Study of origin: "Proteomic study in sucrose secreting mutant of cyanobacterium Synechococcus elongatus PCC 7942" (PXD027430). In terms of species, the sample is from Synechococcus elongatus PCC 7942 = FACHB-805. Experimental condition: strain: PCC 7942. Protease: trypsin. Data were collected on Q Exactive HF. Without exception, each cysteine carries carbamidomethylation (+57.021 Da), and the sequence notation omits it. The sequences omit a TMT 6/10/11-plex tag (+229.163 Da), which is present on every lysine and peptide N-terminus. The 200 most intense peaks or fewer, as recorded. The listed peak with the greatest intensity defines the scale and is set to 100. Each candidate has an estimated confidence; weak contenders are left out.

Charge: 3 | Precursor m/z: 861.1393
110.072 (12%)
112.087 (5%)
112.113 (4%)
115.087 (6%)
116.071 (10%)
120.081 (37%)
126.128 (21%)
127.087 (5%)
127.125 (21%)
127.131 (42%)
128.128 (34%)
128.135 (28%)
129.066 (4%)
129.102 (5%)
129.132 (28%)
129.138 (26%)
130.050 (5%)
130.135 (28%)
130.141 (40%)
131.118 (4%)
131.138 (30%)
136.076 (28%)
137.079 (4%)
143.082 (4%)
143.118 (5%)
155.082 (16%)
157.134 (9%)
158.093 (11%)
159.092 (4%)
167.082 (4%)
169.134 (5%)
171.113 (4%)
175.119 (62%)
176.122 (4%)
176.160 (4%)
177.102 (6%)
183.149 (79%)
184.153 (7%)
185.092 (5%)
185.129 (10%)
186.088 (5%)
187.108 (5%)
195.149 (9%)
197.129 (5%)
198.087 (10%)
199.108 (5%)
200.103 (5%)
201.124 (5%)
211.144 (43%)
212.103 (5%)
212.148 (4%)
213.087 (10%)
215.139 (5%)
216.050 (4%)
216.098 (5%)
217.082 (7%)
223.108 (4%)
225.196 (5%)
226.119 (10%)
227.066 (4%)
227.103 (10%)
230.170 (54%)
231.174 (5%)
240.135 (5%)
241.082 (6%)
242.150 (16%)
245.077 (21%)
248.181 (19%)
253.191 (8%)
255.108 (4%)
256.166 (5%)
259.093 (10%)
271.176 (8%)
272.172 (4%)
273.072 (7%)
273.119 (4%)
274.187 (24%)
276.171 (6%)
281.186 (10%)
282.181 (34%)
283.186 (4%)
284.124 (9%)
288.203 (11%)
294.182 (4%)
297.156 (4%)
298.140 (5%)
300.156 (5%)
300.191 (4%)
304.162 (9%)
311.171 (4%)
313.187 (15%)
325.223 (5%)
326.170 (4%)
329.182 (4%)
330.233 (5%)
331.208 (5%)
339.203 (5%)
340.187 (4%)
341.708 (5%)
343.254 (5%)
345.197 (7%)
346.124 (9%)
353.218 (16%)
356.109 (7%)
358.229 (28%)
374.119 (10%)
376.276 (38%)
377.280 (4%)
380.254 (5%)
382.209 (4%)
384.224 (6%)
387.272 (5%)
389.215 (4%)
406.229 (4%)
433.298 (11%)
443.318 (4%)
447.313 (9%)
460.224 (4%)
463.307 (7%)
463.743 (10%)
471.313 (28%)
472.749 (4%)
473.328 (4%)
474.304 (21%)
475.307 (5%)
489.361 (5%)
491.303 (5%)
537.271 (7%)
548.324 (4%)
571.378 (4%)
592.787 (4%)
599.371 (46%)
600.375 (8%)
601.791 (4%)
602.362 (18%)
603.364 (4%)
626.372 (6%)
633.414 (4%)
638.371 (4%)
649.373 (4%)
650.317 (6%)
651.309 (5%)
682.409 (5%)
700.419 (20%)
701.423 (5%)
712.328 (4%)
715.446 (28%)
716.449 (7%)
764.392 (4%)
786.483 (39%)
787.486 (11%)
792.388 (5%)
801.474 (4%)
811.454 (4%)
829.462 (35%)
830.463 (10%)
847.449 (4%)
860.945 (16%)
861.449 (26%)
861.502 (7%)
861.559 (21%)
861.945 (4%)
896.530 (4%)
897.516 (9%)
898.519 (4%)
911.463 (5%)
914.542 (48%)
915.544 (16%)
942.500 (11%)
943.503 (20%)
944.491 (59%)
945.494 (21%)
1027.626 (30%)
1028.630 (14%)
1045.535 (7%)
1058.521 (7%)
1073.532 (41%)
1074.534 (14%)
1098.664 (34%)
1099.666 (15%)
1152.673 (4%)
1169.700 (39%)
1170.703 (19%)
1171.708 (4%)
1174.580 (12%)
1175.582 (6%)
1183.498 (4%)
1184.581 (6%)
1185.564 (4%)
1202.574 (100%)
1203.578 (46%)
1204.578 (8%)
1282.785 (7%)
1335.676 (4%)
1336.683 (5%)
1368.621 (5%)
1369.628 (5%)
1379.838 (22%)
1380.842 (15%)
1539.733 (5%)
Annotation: 175.119 (y1) | 288.203 (y2) | 387.272 (y3) | 474.304 (y4) | 602.362 (y5) | 715.446 (y6) | 786.483 (y7) | 914.542 (y8) | 1027.626 (y9) | 1098.664 (y10) | 1169.700 (y11) | 1282.785 (y12) | 1379.838 (y13) | 358.229 (b1) | 471.313 (b2) | 599.371 (b3) | 700.419 (b4) | 829.462 (b5) | 944.491 (b6) | 1073.532 (b7) | 1202.574 (b8) | 158.093 (y1-NH3) | 271.176 (y2-NH3) | 896.530 (y8-H2O) | 897.516 (y8-NH3) | 1152.673 (y11-NH3) | 682.409 (b4-H2O) | 811.454 (b5-H2O) | 330.233 (a1) | 443.318 (a2) | 571.378 (a3) | 1045.535 (a7) | 1174.580 (a8) | 115.087 (internal AA-CO) | 143.082 (internal AA) | 157.134 (internal IA-CO) | 183.149 (internal PI-CO) | 185.129 (internal IA) | 187.108 (internal SV) | 198.087 (internal QS-H2O) | 199.108 (internal EP-CO) | 200.103 (internal QA) | 211.144 (internal PI) | 216.098 (internal QS) | 217.082 (internal ED-CO) | 227.066 (internal ED-H2O) | 227.103 (internal EP) | 241.082 (internal EE-H2O) | 242.150 (internal LQ) | 245.077 (internal ED) | 256.166 (internal IAA) | 259.093 (internal EE) | 282.181 (internal PIA) | 300.191 (internal SVL) | 311.171 (internal LQS-H2O) | 313.187 (internal ALQ) | 329.182 (internal LQS) | 340.187 (internal EPI) | 346.124 (internal TED) | 353.218 (internal PIAA) | 356.109 (internal EDE-H2O) | 374.119 (internal EDE) | 384.224 (internal AALQ) | 112.087 (imm. R-NH3) | 230.170 (cleaved tag) | 126.128 (tag reporter) | 127.125 (tag reporter) | 127.131 (tag reporter) | 128.128 (tag reporter) | 128.135 (tag reporter) | 129.132 (tag reporter) | 129.138 (tag reporter) | 130.135 (tag reporter) | 130.141 (tag reporter) | 131.138 (tag reporter) | 176.122 (y1 M+1) | 184.153 (internal PI-CO M+1) | 212.148 (internal PI M+1) | 231.174 (cleaved tag M+1) | 283.186 (internal PIA M+1) | 475.307 (y4 M+1) | 600.375 (b3 M+1) | 603.364 (y5 M+1) | 701.423 (b4 M+1) | 716.449 (y6 M+1) | 787.486 (y7 M+1) | 830.463 (b5 M+1) | 898.519 (y8-NH3 M+1) | 915.544 (y8 M+1) | 945.494 (b6 M+1) | 1028.630 (y9 M+1) | 1074.534 (b7 M+1) | 1099.666 (y10 M+1) | 1170.703 (y11 M+1) | 1171.708 (y11 M+2) | 1175.582 (a8 M+1) | 1203.578 (b8 M+1) | 1204.578 (b8 M+2) | 1380.842 (y13 M+1)
Best hit: QLQTEDEEPIAALQALQSVLR [0.99]
Modified residues: only the fixed ones; Molecular formula: C109[13C]4H190N29[15N]O38; Calculated mass: 2580.3962 Da; Precursor error: -0.0 ppm; Matched intensity: 71%; Order not fixed by the main ion series: none